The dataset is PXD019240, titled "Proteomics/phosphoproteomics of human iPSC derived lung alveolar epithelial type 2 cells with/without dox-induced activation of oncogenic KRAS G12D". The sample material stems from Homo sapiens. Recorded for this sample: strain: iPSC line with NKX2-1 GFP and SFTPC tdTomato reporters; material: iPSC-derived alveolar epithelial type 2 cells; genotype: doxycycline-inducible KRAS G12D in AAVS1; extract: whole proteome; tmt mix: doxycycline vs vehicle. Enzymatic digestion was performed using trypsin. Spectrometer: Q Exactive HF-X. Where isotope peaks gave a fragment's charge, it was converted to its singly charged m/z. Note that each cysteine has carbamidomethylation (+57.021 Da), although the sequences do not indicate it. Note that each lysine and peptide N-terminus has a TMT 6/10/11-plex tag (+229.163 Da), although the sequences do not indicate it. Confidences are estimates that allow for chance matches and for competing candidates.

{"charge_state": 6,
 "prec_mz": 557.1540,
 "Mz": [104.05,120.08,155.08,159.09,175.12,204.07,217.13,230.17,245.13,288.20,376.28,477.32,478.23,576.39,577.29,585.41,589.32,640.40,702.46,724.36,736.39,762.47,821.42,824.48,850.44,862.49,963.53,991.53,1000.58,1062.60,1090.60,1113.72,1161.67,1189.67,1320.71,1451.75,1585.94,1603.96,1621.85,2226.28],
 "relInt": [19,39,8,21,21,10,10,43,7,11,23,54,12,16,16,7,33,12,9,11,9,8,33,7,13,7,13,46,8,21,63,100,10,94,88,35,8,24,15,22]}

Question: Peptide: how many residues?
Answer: Number of residues: 22.

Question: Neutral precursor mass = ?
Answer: 3336.880 Da, calculated as (m/z − 1.00728) × 6.

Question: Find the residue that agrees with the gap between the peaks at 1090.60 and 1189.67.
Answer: It works out to 99.07, which fits valine (V) (residue mass 99.07).

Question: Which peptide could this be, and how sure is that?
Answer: KDCEVVMMIGLPGAGKTTWVTK - 0.99

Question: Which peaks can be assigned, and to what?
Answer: 104.05: immonium M; 155.08: int(PG); 159.09: immonium W; 230.17: whole tag; 376.28: y(1); 477.32: y(2); 576.39: y(3); 640.40: int(PGAGK); 702.46: b(2); 762.47: y(4); 862.49: b(3); 963.53: a(4); 991.53: b(4); 1062.60: a(5); 1090.60: b(5); 1161.67: a(6); 1189.67: b(6); 1320.71: b(7); 1451.75: b(8); 1585.94: y(11)-H2O; 1603.96: y(11); 1621.85: b(10)

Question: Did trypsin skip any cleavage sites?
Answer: 2 (after K1 and K16).

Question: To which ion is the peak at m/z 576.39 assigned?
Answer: At m/z 576.39 the ion is y(3), which denotes the last 3 residues (VTK), charge 1+.

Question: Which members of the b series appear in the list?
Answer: b2, b3, b4, b5, b6, b7, b8 and b10.

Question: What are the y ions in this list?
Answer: y1, y2, y3, y4 and y11.